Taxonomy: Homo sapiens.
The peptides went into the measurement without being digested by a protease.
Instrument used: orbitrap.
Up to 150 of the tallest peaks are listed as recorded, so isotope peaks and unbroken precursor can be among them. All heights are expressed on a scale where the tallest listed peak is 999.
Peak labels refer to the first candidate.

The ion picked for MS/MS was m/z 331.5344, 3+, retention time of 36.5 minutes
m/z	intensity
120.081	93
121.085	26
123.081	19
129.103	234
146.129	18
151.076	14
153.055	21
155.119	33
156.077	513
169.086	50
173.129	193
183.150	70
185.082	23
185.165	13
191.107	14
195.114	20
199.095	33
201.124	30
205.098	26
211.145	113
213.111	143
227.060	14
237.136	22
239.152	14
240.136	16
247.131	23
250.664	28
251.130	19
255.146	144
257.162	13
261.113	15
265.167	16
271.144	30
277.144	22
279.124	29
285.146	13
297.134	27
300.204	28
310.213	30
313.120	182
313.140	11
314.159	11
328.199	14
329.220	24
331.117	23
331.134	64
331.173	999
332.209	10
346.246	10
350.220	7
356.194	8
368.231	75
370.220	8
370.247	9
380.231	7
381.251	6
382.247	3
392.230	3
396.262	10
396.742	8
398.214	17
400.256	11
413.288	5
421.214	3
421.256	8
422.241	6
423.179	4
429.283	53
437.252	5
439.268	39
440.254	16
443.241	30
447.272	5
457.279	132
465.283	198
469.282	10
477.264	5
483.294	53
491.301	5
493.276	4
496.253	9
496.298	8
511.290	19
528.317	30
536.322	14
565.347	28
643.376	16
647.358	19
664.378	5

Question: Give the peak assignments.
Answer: 156.077 y1 | 465.283 y4 | 173.129 a2 | 255.146 y2 | 457.279 b4 | 211.145 internal PL | 368.231 y3 | 183.150 internal PL-CO | 429.283 a4 | 439.268 b4-H2O | 201.124 b2 | 310.213 internal PLV | 528.317 b5 | 329.220 b3 | 237.136 y2-H2O | 647.358 y6-NH3 | 511.290 b5-NH3 | 440.254 b4-NH3 | 328.199 internal KQA | 536.322 y5 | 257.162 internal KQ | 370.247 internal LKQ | 396.742 y7(2+) | 350.220 y3-H2O | 381.251 internal APLV | 664.378 y6 | 447.272 y4-H2O

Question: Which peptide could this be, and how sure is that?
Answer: SLKQAPLVH
Posterior probability: 99%